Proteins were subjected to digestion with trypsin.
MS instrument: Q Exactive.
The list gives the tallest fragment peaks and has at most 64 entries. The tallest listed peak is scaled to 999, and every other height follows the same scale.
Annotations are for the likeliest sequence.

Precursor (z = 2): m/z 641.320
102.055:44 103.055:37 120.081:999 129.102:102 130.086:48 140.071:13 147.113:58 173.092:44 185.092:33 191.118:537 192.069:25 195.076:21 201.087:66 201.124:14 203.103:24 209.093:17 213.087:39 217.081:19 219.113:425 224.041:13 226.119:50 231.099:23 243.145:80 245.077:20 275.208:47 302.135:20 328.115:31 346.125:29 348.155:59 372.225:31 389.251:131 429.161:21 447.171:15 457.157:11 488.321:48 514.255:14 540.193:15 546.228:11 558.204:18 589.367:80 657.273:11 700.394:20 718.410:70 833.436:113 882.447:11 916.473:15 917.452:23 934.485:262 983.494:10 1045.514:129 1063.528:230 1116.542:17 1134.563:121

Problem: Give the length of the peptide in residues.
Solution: Residue count: 11.

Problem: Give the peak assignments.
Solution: {"y1 +K": 147.113, "y2 +K": 275.208, "y3 +N": 389.251, "y4 +V": 488.321, "y5 +T": 589.367, "y6 +E": 718.410, "y7 +D": 833.436, "y8 +T": 934.485, "y9 +E": 1063.528, "y10 +A": 1134.563, "b2 +FA": 219.113, "b3 +E": 348.155, "y1-H2O": 129.102, "y1-NH3": 130.086, "y3-NH3": 372.225, "y6-H2O": 700.394, "y8-H2O": 916.473, "y8-NH3": 917.452, "y9-H2O": 1045.514, "a2": 191.118, "internal-AE-CO": 173.092, "internal-AE": 201.087, "internal-TV": 201.124, "internal-ET-CO": 203.103, "internal-ET-H2O": 213.087, "internal-TD": 217.081, "internal-ET": 231.099, "internal-NK": 243.145, "internal-DE": 245.077, "internal-AET": 302.135, "internal-ETD-H2O": 328.115, "internal-ETD": 346.125, "internal-TDET": 447.171, "imm(E)": 102.055, "imm(F)": 120.081}

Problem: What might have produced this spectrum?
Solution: {"FAETDETVNKK": "99%"}